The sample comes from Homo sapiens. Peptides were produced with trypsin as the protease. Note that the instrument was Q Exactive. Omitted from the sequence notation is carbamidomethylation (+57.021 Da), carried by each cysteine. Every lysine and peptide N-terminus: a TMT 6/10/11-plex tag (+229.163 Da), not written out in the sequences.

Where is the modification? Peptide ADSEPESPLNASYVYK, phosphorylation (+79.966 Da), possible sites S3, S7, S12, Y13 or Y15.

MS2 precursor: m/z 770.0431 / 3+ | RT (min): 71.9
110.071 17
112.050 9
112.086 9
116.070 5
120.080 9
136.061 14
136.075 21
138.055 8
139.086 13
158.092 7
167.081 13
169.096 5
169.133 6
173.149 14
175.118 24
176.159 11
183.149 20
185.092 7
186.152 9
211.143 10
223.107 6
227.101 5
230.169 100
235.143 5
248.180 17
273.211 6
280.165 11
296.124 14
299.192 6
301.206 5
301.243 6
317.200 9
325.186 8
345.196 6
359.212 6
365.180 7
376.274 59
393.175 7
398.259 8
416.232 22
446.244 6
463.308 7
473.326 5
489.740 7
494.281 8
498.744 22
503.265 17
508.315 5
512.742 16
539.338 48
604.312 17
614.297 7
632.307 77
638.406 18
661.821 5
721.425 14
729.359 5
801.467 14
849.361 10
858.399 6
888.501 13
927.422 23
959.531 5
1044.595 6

The peptide is ADSEPES(+79.97)PLNASYVYK; the site is S7. Take b3+ at 503.265, b4+ at 632.307 and b6+ at 858.399: this evidence fits S7 and not S3. Placement on S7 fits y5+ at 888.501 and y6+ at 959.531; placement on S12 does not. y4+ at 801.467, y5+ at 888.501 and y6+ at 959.531: consistent with S7, not with Y13.

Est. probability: 99%
Ions assigned: y1+ (376.274) | y2+ (539.338) | y3+ (638.406) | y4+ (801.467) | y5+ (888.501) | y6+ (959.531) | b1+ (301.206) | b2+ (416.232) | b3+ (503.265) | b4+ (632.307) | b5+ (729.359) | b6+ (858.399) | b4-H2O+ (614.297) | b7-H3PO4+ (927.422) | a1+ (273.211) | a4+ (604.312) | int(PLN) (325.186) | Y immonium (136.075) | tag ion (230.169)